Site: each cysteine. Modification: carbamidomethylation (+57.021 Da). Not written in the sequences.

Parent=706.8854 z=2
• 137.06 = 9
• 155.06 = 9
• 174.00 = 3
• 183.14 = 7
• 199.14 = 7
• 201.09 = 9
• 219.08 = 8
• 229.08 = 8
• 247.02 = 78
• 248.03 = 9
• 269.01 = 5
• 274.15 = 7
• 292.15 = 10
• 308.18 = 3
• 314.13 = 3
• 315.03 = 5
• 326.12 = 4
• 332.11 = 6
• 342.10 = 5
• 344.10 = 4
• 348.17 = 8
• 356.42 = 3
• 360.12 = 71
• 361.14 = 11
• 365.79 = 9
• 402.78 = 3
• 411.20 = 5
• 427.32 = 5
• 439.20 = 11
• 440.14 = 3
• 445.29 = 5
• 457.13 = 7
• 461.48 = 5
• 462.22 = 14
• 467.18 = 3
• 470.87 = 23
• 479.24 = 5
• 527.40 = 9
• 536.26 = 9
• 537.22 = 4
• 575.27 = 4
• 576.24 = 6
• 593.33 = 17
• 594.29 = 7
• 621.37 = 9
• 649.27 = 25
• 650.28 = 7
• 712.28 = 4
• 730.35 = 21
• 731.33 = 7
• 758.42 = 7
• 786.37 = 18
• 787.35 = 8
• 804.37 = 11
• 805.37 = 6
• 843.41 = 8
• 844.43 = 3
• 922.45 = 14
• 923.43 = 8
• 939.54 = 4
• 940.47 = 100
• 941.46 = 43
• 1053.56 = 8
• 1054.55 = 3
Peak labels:
y1-18: 137.06
y1: 155.06
a2: 219.08
b2-18: 229.08
b2: 247.02
y2-18: 274.15
y2: 292.15
a3: 332.11
b3-18: 342.10
b3: 360.12
b3 isotope: 361.14
y6^2+: 365.79
y4: 462.22
y8^2+: 470.87
y9^2+: 527.40
y5-18: 575.27
y5-17: 576.24
y5: 593.33
y5 isotope: 594.29
y6: 730.35
y6 isotope: 731.33
y7: 843.41
y7 isotope: 844.43
y8-18: 922.45
y8-18 isotope: 923.43
y8: 940.47
y8 isotope: 941.46
y9: 1053.56
y9 isotope: 1054.55
Call: MDLLPLHMGLHK[Label:13C(6)15N(2)]
ID confidence: 0.99
Could also be: none
Molecular formula: C57[13C]6H105N15[15N]2O15S2 | Calculated monoisotopic mass: 1411.7559 Da | Error: +0.2 ppm | Bonds covered: 9 of 11 | Source protein: Protein-glutamine gamma-glutamyltransferase 2 (TGM2, P21980) | Position in protein: 652-663 | Protein's organism: Homo sapiens | Precursor neutral mass: 1411.756 Da | Order taken from the database: M1-D2, G9-L10

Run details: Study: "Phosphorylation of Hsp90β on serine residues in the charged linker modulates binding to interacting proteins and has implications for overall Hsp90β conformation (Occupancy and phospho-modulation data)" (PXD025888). The material is from Homo sapiens. The data come from Orbitrap Fusion. Low-resolution MS/MS; allow 0.5 m/z on fragment masses.